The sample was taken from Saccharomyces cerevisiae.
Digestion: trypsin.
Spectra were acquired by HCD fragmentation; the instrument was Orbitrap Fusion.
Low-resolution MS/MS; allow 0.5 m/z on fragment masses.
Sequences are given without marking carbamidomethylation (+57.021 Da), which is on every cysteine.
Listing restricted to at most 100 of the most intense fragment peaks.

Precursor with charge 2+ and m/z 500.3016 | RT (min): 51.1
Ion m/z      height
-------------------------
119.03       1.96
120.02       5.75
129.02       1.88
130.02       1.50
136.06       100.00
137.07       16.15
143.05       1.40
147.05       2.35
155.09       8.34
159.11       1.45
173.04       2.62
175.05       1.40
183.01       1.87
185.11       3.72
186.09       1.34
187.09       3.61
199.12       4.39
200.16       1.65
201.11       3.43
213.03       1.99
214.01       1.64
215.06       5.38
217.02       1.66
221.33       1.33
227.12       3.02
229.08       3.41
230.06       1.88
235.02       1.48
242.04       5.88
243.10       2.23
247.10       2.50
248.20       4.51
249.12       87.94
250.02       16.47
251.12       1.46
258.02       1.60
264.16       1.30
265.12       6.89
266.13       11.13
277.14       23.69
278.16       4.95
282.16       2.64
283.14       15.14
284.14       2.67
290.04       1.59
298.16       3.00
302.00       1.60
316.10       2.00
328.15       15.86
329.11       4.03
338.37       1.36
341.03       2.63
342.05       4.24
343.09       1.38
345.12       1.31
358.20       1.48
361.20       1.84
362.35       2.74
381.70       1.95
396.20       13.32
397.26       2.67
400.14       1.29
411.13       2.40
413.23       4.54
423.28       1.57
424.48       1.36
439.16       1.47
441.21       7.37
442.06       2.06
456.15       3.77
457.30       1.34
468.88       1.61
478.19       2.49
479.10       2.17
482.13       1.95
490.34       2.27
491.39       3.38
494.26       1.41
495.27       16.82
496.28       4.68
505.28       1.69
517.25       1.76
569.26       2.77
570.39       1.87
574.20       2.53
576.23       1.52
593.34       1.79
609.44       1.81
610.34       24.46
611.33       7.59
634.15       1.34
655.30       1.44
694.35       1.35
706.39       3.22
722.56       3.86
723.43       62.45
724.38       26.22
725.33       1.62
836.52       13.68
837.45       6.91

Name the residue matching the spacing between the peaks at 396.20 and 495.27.
The interval measures 99.07 and matches valine (V), residue mass 99.07.

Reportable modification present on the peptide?
Yes, it bears a heavy SILAC label on K8.

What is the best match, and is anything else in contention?
YLIDVLQK(+8), probability 99%

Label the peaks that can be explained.
155.09,y1
249.12,a2
265.12,y2-H2O
266.13,y2-NH3
277.14,b2
283.14,y2
396.20,y3
397.26,y3 isotope
495.27,y4
496.28,y4 isotope
610.34,y5
611.33,y5 isotope
706.39,y6-NH3
723.43,y6
724.38,y6 isotope
836.52,y7
837.45,y7 isotope

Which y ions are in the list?
y1, y2, y3, y4, y5, y6 and y7.

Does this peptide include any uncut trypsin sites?
None were missed.